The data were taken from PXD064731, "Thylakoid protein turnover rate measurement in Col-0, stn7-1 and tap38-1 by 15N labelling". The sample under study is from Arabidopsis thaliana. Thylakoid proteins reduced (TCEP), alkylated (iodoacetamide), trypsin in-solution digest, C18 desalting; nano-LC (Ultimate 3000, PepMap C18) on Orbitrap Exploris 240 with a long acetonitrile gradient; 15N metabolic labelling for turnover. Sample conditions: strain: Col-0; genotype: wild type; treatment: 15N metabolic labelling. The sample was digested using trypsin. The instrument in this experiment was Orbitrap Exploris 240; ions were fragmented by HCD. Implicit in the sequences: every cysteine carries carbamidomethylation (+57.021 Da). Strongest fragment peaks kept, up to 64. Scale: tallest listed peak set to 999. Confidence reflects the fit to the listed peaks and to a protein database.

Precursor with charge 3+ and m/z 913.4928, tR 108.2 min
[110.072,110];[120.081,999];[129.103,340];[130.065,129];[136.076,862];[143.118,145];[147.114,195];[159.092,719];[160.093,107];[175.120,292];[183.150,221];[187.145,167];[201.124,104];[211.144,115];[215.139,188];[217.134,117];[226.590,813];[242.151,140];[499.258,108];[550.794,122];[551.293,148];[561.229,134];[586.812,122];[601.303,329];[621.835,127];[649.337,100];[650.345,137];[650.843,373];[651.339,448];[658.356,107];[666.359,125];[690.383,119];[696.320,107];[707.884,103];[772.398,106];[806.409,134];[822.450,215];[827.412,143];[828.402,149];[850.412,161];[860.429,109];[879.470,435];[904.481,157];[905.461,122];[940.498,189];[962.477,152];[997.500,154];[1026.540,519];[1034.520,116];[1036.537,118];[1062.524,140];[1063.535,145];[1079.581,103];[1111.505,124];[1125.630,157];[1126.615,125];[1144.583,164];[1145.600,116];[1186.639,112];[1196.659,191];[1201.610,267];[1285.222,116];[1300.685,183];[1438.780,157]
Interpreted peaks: Imm-H (110.072), Imm-F (120.081), Imm-Y (136.076), y1 (175.120), b10 2+ (499.258), b12 2+ (601.303), y5-NH3 (649.337), b13 2+ (650.843), b13 2+ iso1 (651.339), y5 (666.359), b7-H2O (696.320), y7 (822.450), b8 (827.412), y8 (879.470), b9 (940.498), b10 (997.500), y9 (1026.540), y22-H2O 2+ (1125.630), b11 (1144.583), y11 (1196.659), b12 (1201.610), b13 (1300.685), y13 (1438.780)
Putative peptide: HFDAGSVLLGFGVLEAVFGGVNTYLR (strong, 90%)
Elemental formula: C128H192N32O35; Precursor mass error: +12.3 ppm; Intensity explained: 49%; Bonds covered: 12 of 25; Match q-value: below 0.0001; Residues whose order the peaks leave open: H1-L8, L14-E15, A16-V17, G20-V21, N22-L25